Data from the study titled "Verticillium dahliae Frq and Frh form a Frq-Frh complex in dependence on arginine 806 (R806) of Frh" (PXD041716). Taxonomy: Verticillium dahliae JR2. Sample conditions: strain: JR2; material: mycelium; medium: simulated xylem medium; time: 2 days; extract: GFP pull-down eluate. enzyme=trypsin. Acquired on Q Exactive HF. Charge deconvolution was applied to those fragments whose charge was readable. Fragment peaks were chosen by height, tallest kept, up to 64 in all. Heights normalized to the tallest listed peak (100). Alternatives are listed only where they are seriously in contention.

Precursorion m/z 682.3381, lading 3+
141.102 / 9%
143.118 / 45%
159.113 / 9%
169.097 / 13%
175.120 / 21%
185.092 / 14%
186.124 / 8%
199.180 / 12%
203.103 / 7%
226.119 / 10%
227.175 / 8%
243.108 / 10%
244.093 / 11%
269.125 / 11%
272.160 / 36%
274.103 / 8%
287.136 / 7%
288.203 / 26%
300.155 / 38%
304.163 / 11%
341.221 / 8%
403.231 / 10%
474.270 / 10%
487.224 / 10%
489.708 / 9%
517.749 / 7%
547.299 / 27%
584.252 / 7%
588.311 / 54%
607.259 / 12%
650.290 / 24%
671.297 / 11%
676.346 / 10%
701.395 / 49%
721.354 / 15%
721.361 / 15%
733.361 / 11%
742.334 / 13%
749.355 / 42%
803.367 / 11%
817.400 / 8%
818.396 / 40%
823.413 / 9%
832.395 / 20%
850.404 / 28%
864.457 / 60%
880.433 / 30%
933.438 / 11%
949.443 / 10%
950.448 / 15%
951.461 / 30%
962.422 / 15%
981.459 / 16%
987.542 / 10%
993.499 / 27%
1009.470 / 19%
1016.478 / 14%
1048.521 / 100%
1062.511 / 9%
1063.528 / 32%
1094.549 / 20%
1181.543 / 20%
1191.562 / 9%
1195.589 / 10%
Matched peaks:
175.120: y1
304.163: y2
403.231: y3
474.270: y4
588.311: y5
701.395: y6
864.457: y7
993.499: y8
1094.549: y9
1195.589: y10
487.224: b5
650.290: b6
749.355: b7
850.404: b8
951.461: b9
1181.543: b11
287.136: y2-NH3
832.395: b8-H2O
933.438: b9-H2O
517.749: b10-H2O^2
721.361: a7
676.346: p-H2O^3
300.155: internal AVE
Assignment: TGRGDYVTTTEYLNAVER - very high
Monoisotopic mass: 2043.9861 Da
Precursor mass error: +3.1 ppm
Cleavages seen: 13 of 17
Precursor neutral mass: 2043.992 Da
Order taken from the database: T1-D5